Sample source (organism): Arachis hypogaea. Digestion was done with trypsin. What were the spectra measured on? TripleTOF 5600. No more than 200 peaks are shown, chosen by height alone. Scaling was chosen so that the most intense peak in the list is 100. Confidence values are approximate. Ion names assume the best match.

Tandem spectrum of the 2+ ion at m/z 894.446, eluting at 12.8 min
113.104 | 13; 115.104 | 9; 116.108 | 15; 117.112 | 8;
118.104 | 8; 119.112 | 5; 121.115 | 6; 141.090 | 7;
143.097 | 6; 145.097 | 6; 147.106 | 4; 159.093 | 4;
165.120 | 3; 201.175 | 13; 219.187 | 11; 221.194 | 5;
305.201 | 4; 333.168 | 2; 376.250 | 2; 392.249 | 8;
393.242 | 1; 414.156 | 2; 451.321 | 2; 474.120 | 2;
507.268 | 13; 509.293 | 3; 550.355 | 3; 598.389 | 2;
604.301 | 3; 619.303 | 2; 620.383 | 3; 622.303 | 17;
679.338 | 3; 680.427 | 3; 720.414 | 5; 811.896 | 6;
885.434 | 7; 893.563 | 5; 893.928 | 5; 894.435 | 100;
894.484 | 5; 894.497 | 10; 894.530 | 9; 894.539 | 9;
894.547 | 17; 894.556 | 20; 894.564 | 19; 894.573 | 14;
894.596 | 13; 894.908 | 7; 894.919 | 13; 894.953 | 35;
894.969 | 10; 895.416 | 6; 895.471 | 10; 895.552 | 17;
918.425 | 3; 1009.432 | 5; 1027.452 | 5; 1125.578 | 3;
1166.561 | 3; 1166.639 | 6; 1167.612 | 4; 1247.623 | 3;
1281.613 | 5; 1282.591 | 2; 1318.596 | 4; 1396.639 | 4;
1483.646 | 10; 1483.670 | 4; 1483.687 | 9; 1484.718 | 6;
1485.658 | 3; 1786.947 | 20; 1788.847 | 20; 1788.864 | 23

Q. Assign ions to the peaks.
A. {"113.104": "tag reporter", "115.104": "tag reporter", "116.108": "tag reporter", "117.112": "tag reporter", "118.104": "tag reporter", "119.112": "tag reporter", "121.115": "tag reporter", "392.249": "b1", "507.268": "b2", "598.389": "y2", "604.301": "b3-18", "622.303": "b3", "811.896": "b9(2+)", "885.434": "precursor-18(2+)", "1009.432": "b7-18", "1027.452": "b7", "1166.561": "y7", "1281.613": "y8", "1396.639": "y9"}

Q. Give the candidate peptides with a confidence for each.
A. [+304.2054]-SDDGSC[+57.0215]TYK[+304.2054]F - almost certain, 98%

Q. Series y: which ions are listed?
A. y2, y7, y8 and y9.